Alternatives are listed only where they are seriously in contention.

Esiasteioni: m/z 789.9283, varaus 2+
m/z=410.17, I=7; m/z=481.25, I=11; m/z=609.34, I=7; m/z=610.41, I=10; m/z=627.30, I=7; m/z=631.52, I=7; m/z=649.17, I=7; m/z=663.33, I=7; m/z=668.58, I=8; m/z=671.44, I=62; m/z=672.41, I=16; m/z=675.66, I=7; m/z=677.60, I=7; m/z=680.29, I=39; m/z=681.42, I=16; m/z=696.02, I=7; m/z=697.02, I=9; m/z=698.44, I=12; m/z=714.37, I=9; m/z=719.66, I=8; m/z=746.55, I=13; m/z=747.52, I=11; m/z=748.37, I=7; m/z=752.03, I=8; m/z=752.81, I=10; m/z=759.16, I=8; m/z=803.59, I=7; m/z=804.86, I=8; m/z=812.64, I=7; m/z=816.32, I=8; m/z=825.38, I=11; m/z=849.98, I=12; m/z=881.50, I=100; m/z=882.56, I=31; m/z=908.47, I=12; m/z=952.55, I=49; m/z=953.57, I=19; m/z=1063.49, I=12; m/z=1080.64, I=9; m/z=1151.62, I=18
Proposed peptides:
1) EGLQAQAPIPAAGVEK (90%)
PTMs: none; Calculated mass: 1577.8413 Da; Error: +0.5 ppm; Matched intensity: 68%; Bond coverage: 6 of 15; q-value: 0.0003; Observed mass: 1577.842 Da; Residues whose order the peaks leave open: E1-G2, L3-Q4, P8-I9, P10-K16
Interpreted peaks:
* 410.17 = b4-H2O
* 481.25 = b5-H2O
* 609.34 = b6-H2O
* 610.41 = b6-NH3
* 627.30 = b6
* 631.52 = y13-H2O²⁺
* 671.44 = y7
* 672.41 = y7 iso1
* 680.29 = b7-H2O
* 697.02 = y14²⁺
* 698.44 = b7
* 881.50 = y9
* 882.56 = y9 iso1
* 908.47 = b9
* 952.55 = y10
* 953.57 = y10 iso1
* 1080.64 = y11
* 1151.62 = y12

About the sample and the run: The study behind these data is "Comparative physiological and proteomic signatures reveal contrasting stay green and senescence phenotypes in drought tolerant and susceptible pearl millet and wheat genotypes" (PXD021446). Organisms in this study: Triticum aestivum and [Pennisetum] glaucum subsp. monodii. Sample details: extract: total protein, SDS-PAGE pre-fractionated, in-gel tryptic digest. Enzyme: trypsin. MS instrument: LTQ Orbitrap Elite | fragmentation: CID. Low-resolution MS/MS; allow 0.5 m/z on fragment masses.